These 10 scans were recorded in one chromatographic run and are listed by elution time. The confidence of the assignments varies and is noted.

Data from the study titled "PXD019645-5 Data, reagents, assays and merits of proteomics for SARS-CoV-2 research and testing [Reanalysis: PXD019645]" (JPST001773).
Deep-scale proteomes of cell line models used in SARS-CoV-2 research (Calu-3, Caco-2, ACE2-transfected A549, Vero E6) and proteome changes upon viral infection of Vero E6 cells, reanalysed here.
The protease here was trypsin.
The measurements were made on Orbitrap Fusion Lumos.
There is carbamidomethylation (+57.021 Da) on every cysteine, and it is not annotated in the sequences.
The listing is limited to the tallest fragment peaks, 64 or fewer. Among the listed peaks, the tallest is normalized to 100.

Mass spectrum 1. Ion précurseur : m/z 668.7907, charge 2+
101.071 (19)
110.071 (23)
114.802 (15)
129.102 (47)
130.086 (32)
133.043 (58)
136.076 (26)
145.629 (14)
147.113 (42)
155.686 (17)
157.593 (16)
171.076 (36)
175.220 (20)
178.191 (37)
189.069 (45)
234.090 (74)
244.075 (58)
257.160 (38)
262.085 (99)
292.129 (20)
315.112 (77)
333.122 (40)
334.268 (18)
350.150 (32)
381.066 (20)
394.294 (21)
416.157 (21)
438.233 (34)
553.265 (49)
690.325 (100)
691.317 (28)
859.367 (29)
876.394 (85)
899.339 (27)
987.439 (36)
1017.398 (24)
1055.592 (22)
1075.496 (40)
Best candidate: CTAQWHDYQK
ID confidence: confident
Chemical formula: C58H81N17O18S
Explained intensity: 75%
Observed mass: 1335.567 Da
Fragment matches: immonium Q = 101.071; immonium H = 110.071; y1-H2O = 129.102; y1-NH3 = 130.086; a1 = 133.043; immonium Y = 136.076; y1 = 147.113; a2 = 234.090; b2-H2O = 244.075; y2-H2O = 257.160; b2 = 262.085; int YQ = 292.129; b3-H2O = 315.112; b3 = 333.122; int HDY = 416.157; y3 = 438.233; y4 = 553.265; y5 = 690.325; y6-NH3 = 859.367; y6 = 876.394; b7 = 899.339; y7-NH3 = 987.439; y8 = 1075.496

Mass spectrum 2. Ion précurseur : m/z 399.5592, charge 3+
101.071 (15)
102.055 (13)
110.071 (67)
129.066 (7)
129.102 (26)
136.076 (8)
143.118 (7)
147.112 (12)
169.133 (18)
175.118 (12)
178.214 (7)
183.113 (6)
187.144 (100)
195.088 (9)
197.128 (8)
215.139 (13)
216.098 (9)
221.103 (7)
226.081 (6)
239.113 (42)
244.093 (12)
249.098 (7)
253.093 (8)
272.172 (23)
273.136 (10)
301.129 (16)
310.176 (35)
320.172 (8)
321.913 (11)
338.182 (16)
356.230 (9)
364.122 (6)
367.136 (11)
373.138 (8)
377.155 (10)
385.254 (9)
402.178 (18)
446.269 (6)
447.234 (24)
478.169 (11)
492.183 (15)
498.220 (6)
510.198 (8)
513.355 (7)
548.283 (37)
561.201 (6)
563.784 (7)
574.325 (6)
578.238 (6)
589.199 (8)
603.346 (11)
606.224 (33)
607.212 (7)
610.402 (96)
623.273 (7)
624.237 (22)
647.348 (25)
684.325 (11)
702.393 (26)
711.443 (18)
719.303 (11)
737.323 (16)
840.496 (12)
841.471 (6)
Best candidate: INEETPLKPR
ID confidence: confident
Chemical formula: C52H89N15O17
Explained intensity: 19%
Observed mass: 1195.656 Da
Fragment matches: immonium E = 102.055; y1 = 175.118; y2 = 272.172; y6 2+ = 356.230; y4 = 513.355; y5 = 610.402; b6 = 684.325; y6 = 711.443; y7 = 840.496

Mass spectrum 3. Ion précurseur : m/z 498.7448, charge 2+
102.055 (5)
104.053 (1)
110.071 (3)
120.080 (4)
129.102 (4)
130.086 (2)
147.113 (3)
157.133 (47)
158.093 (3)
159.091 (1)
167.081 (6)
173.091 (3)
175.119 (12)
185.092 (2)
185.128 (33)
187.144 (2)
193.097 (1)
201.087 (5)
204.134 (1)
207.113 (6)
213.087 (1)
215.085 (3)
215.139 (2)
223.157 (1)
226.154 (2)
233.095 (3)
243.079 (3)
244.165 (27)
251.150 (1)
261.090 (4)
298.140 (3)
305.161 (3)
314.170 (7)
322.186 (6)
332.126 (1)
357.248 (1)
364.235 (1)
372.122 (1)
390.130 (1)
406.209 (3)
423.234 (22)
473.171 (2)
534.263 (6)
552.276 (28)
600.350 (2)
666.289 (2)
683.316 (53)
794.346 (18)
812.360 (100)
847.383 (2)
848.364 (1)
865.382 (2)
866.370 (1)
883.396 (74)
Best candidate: LAEMETFR
ID confidence: confident
Chemical formula: C43H69N11O14S
Explained intensity: 85%
Observed mass: 995.475 Da
Fragment matches: immonium E = 102.055; immonium M = 104.053; immonium F = 120.080; a2 = 157.133; y1-NH3 = 158.093; int AE-CO = 173.091; y1 = 175.119; b2 = 185.128; int AE = 201.087; int EM-CO = 233.095; int EM-H2O = 243.079; int EM = 261.090; y2-NH3 = 305.161; b3 = 314.170; y2 = 322.186; int AEM = 332.126; int EME-H2O = 372.122; int EME = 390.130; y3-NH3 = 406.209; y3 = 423.234; y4-H2O = 534.263; y4 = 552.276; y5-NH3 = 666.289; y5 = 683.316; y6-H2O = 794.346; y6 = 812.360; y7-H2O = 865.382; y7-NH3 = 866.370; y7 = 883.396

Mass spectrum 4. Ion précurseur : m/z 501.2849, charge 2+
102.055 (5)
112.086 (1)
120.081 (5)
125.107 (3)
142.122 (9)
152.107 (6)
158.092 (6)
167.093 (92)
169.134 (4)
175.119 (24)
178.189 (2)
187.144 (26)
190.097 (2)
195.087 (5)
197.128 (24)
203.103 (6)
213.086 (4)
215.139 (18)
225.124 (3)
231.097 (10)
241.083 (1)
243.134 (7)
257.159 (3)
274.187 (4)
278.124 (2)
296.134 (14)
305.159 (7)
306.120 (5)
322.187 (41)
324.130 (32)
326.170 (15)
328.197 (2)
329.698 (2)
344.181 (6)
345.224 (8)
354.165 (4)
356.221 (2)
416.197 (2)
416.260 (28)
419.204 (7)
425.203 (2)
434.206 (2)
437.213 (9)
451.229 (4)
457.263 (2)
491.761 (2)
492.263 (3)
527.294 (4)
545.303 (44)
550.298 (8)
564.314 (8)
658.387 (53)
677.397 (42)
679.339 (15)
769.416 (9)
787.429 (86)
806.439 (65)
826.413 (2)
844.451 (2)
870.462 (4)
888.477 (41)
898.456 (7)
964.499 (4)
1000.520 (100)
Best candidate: TIELELGAR
ID confidence: leaning
Observed mass: 1000.555 Da
Fragment matches: immonium E = 102.055; immonium R-NH3 = 112.086; y1-NH3 = 158.092; y1 = 175.119; a2 = 187.144; b2-H2O = 197.128; b2 = 215.139; b3-H2O = 326.170; y6 2+ = 329.698; b3 = 344.181; y4 = 416.260; b4 = 457.263; y5-H2O = 527.294; y5 = 545.303; y6 = 658.387; y7-H2O = 769.416; y7 = 787.429

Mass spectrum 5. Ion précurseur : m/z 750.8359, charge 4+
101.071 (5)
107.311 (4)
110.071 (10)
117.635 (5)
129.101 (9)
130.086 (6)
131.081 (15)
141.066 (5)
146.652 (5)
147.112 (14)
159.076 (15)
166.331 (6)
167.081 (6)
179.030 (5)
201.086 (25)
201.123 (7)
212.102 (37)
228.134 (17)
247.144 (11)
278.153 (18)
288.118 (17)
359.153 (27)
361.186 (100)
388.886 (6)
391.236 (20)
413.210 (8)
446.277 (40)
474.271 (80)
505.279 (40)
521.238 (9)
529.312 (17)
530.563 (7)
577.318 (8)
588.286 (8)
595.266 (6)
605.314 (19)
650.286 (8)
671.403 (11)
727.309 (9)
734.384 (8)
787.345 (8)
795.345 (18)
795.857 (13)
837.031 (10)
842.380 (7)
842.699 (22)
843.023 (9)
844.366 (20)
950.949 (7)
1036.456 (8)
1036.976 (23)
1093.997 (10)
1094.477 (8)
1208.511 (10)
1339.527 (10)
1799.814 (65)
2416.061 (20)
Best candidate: ASAEVQDNNGNTPLHLACTYGHEDCVK
ID confidence: fairly confident
Chemical formula: C123H190N38O46S2
Explained intensity: 34%
Observed mass: 2999.314 Da
Fragment matches: immonium Q = 101.071; immonium H = 110.071; y1-H2O = 129.101; y1-NH3 = 130.086; a2 = 131.081; b2-H2O = 141.066; y1 = 147.112; b2 = 159.076; b3-H2O = 212.102; int SAE = 288.118; b4 = 359.153; y4 = 521.238; y13 3+ = 530.563; y5 = 650.286; y6 = 787.345; y13 2+ = 795.345; y7 = 844.366; y16 2+ = 950.949; y18 2+ = 1036.456; y11 = 1339.527; y15 = 1799.814

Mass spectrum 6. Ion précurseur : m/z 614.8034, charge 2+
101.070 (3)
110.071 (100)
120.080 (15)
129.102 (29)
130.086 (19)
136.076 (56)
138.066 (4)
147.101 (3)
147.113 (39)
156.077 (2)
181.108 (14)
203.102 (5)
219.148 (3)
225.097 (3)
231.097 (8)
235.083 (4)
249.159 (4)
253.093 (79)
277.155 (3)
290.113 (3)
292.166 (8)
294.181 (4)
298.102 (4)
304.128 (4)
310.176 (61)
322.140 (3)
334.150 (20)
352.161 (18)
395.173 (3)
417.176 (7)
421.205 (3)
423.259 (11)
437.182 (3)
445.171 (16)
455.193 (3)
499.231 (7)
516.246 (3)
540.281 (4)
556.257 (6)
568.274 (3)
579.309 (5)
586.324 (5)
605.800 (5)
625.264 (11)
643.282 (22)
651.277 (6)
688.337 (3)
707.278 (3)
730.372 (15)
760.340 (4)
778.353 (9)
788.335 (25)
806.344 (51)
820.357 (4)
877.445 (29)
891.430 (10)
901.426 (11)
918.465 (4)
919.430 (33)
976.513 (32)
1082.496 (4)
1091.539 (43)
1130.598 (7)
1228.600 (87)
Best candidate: none found
Observed mass: 1227.592 Da

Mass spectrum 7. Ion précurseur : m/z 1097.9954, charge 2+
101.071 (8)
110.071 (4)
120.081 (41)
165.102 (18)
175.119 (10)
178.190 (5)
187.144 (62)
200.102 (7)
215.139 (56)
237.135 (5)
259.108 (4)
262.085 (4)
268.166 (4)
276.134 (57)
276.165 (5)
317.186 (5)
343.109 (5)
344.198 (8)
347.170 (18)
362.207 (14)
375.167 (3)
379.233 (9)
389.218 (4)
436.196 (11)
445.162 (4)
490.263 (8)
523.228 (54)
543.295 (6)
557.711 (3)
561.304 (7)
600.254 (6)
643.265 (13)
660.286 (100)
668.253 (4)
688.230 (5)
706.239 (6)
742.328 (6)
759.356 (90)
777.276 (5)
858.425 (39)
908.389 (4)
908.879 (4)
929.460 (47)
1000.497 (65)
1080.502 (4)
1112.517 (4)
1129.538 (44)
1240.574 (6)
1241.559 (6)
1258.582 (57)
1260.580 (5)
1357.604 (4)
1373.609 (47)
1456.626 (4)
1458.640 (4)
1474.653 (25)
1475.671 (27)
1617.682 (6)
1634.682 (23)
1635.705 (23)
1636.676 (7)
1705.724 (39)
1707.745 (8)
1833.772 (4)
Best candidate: unidentified
Observed mass: 2193.976 Da

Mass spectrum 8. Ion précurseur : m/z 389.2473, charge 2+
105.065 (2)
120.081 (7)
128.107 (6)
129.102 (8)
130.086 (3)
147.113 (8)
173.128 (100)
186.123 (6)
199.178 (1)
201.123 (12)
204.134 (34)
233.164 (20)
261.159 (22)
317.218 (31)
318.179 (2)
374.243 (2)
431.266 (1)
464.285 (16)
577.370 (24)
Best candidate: SILFLGK
ID confidence: tentative
Alternatives: SIIFLGK - doubtful; SLLFLGK - doubtful; SLLFIGK - doubtful
These differ only by I and L, which have the same mass.
Observed mass: 776.480 Da
Fragment matches (top candidate): immonium F = 120.081; y1-H2O = 129.102; y1-NH3 = 130.086; y1 = 147.113; a2 = 173.128; y2-H2O = 186.123; b2 = 201.123; y2 = 204.134; int LF-CO = 233.164; int LF = 261.159; y3 = 317.218; int FLG = 318.179; int ILF = 374.243; int LFLG = 431.266; y4 = 464.285; y5 = 577.370

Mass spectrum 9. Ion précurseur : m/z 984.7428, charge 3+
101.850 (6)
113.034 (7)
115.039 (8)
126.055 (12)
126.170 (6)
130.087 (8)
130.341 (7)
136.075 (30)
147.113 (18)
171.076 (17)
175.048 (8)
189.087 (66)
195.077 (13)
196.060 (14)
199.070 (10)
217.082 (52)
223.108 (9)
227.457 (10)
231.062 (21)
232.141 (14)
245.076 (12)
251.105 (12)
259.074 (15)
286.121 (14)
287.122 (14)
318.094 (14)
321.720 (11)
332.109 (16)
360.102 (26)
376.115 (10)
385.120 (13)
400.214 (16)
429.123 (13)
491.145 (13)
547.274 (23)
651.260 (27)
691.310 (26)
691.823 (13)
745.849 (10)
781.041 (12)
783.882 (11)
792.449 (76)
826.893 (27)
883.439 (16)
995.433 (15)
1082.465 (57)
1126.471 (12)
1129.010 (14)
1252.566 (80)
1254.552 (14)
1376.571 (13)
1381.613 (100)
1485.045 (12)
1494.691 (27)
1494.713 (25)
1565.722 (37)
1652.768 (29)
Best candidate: SEDDSYDDEMLSAIEGLSSTRPCCSK
ID confidence: fairly confident
Chemical formula: C117H186N32O51S3
Explained intensity: 62%
Observed mass: 2951.207 Da
Fragment matches: y1-NH3 = 130.087; immonium Y = 136.075; y1 = 147.113; a2 = 189.087; b2-H2O = 199.070; b2 = 217.082; int DD = 231.062; int ED = 245.076; int DDS = 318.094; b3 = 332.109; int EDD = 360.102; int DEM = 376.115; b4-H2O = 429.123; int DDEM = 491.145; y5 = 651.260; y12 2+ = 691.310; y15 2+ = 826.893; y16 2+ = 883.439; y8 = 995.433; y9 = 1082.465; y11 = 1252.566; y12 = 1381.613; y13 = 1494.713; y14 = 1565.722; y15 = 1652.768

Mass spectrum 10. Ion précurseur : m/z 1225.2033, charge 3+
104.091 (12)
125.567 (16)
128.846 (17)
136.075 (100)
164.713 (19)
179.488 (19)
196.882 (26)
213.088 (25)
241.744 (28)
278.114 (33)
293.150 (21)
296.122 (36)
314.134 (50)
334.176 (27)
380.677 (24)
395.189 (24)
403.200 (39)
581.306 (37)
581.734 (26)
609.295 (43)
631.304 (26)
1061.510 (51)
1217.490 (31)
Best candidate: no reliable match
Observed mass: 3672.588 Da